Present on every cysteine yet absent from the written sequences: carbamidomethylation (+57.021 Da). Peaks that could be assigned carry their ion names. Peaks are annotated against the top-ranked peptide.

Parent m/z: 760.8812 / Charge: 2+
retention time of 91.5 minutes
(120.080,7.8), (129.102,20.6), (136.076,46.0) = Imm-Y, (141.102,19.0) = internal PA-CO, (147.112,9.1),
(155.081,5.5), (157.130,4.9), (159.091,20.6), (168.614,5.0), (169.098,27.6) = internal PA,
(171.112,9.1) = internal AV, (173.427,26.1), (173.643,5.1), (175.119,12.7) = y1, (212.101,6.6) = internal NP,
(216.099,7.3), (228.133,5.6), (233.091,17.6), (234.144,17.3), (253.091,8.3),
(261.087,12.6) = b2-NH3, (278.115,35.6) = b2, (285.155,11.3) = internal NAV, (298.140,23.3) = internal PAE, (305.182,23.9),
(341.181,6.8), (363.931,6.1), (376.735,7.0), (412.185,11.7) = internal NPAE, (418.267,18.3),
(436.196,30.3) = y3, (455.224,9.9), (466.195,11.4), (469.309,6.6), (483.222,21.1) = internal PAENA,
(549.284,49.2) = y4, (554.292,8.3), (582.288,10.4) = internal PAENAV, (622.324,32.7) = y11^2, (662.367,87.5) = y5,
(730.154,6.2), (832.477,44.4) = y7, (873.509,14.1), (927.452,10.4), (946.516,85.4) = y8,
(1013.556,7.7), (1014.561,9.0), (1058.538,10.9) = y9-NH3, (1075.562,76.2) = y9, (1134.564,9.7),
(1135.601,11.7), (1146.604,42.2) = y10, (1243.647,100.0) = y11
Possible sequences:
  YNPAENAVLLCTR (confident)
Modified residues: only the fixed ones; Elemental formula: C65H105N19O21S; Monoisotopic mass: 1519.7453 Da; Backbone bonds with an ion: 9 of 12; Precursor neutral mass: 1519.748 Da; Cleavage: one end was not made by the enzyme; Stretches of unproven order: Y1-N2, A7-V8, C11-T12

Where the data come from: Sample organism: Homo sapiens. Sample conditions: strain: HEK293T; material: cells; genotype: 3x-FLAG-viperin overexpression; treatment: anti-FLAG pull-down; extract: anti-FLAG immunoprecipitation. The protease here was trypsin. Data were collected with HCD fragmentation on Orbitrap Fusion.